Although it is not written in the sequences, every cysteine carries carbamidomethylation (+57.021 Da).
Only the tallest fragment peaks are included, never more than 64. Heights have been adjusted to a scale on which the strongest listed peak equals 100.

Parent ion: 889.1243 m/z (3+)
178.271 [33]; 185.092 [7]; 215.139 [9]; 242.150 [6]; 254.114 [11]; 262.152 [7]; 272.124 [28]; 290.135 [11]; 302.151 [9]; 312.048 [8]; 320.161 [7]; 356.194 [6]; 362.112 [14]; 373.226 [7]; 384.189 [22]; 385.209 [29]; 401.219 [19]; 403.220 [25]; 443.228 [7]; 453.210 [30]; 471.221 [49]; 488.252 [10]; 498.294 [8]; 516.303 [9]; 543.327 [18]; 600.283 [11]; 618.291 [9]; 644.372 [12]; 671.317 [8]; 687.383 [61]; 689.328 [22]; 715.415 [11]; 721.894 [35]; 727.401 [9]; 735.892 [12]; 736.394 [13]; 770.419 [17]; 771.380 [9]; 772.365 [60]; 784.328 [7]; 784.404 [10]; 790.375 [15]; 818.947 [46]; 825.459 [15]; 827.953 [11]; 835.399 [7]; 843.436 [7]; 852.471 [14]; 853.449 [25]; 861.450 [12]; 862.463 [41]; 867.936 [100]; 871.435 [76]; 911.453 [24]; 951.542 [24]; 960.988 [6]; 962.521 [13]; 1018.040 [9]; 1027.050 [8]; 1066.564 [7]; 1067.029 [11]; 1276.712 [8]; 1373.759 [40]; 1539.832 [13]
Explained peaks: y2 at 262.152; y5 at 543.327; y7 at 715.415; y8 at 852.471; y9 at 951.542; y10 at 1066.564; y12 at 1276.712; y13 at 1373.759; y13²⁺ at 687.383; y16²⁺ at 867.936; y17²⁺ at 911.453; y18²⁺ at 960.988; b3 at 290.135; b4 at 403.220; b5 at 516.303; y14-H3PO4²⁺ at 721.894; y15-H3PO4 at 1539.832; y15-H3PO4²⁺ at 770.419; y16-H3PO4²⁺ at 818.947; y17-H3PO4²⁺ at 862.463; y20-NH3²⁺ at 1067.029; b3-H2O at 272.124; b4-H2O at 385.209; b5-H2O at 498.294; b7-H2O at 727.401; b19-H3PO4²⁺ at 962.521; internal SP at 185.092; internal TI at 215.139; internal IQ at 242.150; internal PPS[Phospho] at 362.112
Peptide call: STTIIQTVSPPS[Phospho]PPLDVHATPLASR [very high]
PTMs: phosphorylation on S12
Explained intensity: 53%
Measured neutral mass: 2664.351 Da

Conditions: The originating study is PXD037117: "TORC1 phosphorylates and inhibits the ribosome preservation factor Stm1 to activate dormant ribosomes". The study's record names Saccharomyces cerevisiae and Homo sapiens. Sample conditions: extract: phosphopeptides (Fe(III)-IMAC enrichment). The instrument used was Orbitrap Fusion Lumos.